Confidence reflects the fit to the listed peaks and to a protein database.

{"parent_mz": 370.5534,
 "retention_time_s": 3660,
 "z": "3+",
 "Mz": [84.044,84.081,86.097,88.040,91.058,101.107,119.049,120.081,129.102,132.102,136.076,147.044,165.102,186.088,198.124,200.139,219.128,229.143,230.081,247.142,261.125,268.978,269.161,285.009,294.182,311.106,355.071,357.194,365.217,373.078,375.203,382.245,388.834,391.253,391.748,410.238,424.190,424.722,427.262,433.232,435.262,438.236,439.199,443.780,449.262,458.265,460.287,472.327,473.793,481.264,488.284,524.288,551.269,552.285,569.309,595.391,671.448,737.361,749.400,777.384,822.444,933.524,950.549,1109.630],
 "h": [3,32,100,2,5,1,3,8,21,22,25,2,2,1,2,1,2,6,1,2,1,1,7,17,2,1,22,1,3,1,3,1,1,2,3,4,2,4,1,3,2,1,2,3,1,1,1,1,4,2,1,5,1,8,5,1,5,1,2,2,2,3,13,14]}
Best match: KYM(ox)LKANLI, probability 55%
Precursor neutral mass: 1108.638 Da
Fragment assignments: {"86.097": "Imm-L/I", "84.081": "Imm-K-NH3", "136.076": "Imm-Y", "132.102": "y1", "1109.630": "prec", "552.285": "b4", "671.448": "y6", "524.288": "a4", "424.722": "b7-NH3^2", "375.203": "b3-CH4SO", "433.232": "b7^2", "424.190": "int. YM(ox)L", "481.264": "b8-NH3^2", "439.199": "b3", "261.125": "int. M(ox)L", "200.139": "int. KA", "311.106": "int. YM(ox)", "488.284": "b4-CH4SO", "186.088": "int. AN", "427.262": "int. LKAN", "101.107": "a1"}

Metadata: The sample under study is from Homo sapiens. Prep note: protease digestion skipped. Instrument = orbitrap.